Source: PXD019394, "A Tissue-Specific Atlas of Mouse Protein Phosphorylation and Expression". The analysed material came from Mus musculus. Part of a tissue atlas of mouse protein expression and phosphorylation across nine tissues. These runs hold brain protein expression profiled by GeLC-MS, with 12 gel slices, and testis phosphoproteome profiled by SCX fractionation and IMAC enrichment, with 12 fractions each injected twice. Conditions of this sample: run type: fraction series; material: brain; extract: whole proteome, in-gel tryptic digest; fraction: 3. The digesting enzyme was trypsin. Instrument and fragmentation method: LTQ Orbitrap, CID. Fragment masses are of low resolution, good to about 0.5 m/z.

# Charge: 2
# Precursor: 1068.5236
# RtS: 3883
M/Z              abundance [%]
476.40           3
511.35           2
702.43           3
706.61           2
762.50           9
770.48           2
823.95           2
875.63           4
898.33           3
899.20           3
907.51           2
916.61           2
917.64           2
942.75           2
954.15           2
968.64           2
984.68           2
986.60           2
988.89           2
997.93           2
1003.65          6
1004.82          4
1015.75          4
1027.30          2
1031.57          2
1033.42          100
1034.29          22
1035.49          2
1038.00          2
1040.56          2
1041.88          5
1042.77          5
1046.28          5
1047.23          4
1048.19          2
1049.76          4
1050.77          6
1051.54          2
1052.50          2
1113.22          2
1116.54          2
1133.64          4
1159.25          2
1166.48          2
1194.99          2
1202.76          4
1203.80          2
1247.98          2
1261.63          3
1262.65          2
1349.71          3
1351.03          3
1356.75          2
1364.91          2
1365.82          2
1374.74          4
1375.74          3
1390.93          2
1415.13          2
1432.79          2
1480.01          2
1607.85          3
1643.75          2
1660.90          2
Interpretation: DNISVEEFQAQINTASLEK
Certainty: good, 90%
Elemental formula: C91H146N24O35; Calculated mass: 2135.0382 Da; Precursor error: -2.6 ppm; Intensity explained: 22%; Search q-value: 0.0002; Precursor neutral mass: 2135.033 Da
Fragment ions:
* 476.40 = y4+
* 762.50 = y7+
* 875.63 = y8+
* 1003.65 = y9+
* 1202.76 = y11+
* 1349.71 = y12+
* 1607.85 = y14+
* 1133.64 = b10+
* 1261.63 = b11+
* 1374.74 = b12+
* 1660.90 = b15+
* 986.60 = y9-NH3+
* 916.61 = b8-H2O+
* 1356.75 = b12-H2O+
* 917.64 = b8-H2O+ isotope
* 1004.82 = y9+ isotope
* 1203.80 = y11+ isotope
* 1262.65 = b11+ isotope
* 1375.74 = b12+ isotope